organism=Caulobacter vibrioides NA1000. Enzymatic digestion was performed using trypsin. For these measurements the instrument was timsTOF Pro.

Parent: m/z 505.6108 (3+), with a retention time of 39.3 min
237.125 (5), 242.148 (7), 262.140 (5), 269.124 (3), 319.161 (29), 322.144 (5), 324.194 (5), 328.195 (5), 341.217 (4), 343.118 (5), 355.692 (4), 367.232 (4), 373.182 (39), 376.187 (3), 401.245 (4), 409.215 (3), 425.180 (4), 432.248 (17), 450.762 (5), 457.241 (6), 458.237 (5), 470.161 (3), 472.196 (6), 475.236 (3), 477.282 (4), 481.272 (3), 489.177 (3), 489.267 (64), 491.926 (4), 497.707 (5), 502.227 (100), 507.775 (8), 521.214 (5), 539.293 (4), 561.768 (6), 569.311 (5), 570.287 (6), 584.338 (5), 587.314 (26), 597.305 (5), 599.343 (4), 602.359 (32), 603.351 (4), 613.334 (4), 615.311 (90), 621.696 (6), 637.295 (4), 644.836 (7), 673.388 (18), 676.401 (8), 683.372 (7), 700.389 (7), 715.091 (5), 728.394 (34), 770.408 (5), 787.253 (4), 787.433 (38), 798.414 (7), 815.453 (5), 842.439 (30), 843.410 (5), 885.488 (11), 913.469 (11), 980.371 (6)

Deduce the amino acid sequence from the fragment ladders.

Neutral mass 1513.811 Da (precursor m/z 505.6108, 3+).

y series, C-terminal residue first, counted from water plus a proton (19.018):
y2 262.140: +243.122 = perhaps D + K, or R + S (order unknown)
y3 319.161: +57.021 = G
y4 432.248: +113.087 = L/I
y5 489.267: +57.019 = G
y7 673.388: +184.121 = perhaps A + L/I (order unknown)
y8 787.433: +114.045 = N
Whole peptide (MH+) minus the last y ion: 727.38 = residues not identified by this step

b series, N-terminal residue first, counted from a proton (1.007):
b? 373.182: +372.175 = perhaps W + W
b? 502.227: +129.045 = E
b? 615.311: +113.084 = L/I
b? 728.394: +113.083 = L/I
b? 842.439: +114.045 = N
b? 913.469: +71.030 = A

From b 913.469, y 489.267 and the neutral mass: 113.09 = L/I

Partial sequence: {372.175}ELLNALGLG{243.122}. L stands for leucine or isoleucine, which have the same mass.

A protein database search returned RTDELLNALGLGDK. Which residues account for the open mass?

372.175: RTD, 372.176 by calculation
243.122: DK, 243.122 by calculation
Its calculated mass is 1513.810 Da, and the precursor gives 1513.811.

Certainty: secure
Explained peaks:
int(ALG) 242.148
y2 262.140
y3 319.161
y7-H2O 2+ 328.195
int(LLN) 341.217
b6-H2O 2+ 355.692
b3 373.182
y4 432.248
y9 2+ 450.762
b8 2+ 457.241
y5 489.267
b4 502.227
y6-H2O 584.338
a5 587.314
b5-H2O 597.305
b5 615.311
y7 673.388
b6 728.394
y8-NH3 770.408
y8 787.433
b7 842.439
b8 913.469